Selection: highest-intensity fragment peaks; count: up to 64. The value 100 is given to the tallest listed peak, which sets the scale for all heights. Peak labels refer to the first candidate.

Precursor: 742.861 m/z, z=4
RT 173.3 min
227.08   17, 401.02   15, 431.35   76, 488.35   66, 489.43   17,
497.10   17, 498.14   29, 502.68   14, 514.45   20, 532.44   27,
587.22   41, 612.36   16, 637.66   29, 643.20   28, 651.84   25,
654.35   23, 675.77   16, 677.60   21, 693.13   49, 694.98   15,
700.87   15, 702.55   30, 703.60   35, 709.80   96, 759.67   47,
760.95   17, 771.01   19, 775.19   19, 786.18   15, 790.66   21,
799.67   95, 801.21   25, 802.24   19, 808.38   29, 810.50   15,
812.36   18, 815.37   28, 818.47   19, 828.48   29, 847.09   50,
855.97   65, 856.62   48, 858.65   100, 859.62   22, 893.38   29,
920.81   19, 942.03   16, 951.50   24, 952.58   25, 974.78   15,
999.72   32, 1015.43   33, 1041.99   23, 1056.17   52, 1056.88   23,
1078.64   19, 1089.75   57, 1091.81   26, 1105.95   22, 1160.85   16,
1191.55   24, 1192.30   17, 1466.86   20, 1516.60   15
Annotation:
y_4+ 431.35
y_5+ 488.35
y_6+ 587.22
y_7+ 702.55
y_8+ 759.67
y_9+ 858.65
y_19+++ 651.84
y_20+++ 675.77
b_14+ 1466.86
b_15++ 799.67
b_16++ 855.97
b_18++ 942.03
b_19++ 999.72
b_20++ 1056.17
b_21++ 1105.95
b_23++ 1191.55
b_15-H2O++ 790.66
b_13++ or y_14-H2O++ 677.60
y_16++ or y_24-H2O+++ 808.38
y_5+ isotope 489.43
y_9+ isotope 859.62
Possible identities:
1. SALQEMGVEAHEAIMIGDDIVGDVGGAQR | 99%
PTMs: none
Elemental formula: C123H202N36O45S2
Calculated monoisotopic mass: 2967.4066 Da
Matched intensity: 43%
Source protein: Phospholysine phosphohistidine inorganic pyrophosphate phosphatase (LHPP, Q0VD18)
Protein positions: 197-225

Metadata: The sample material stems from Bos taurus. Recorded for this sample: material: brain cortex; health: healthy; treatment: adult (7-12 years). Digestion protease: trypsin. Fragmentation: CID; instrument: LTQ Orbitrap. Fragment masses are of low resolution, good to about 0.5 m/z.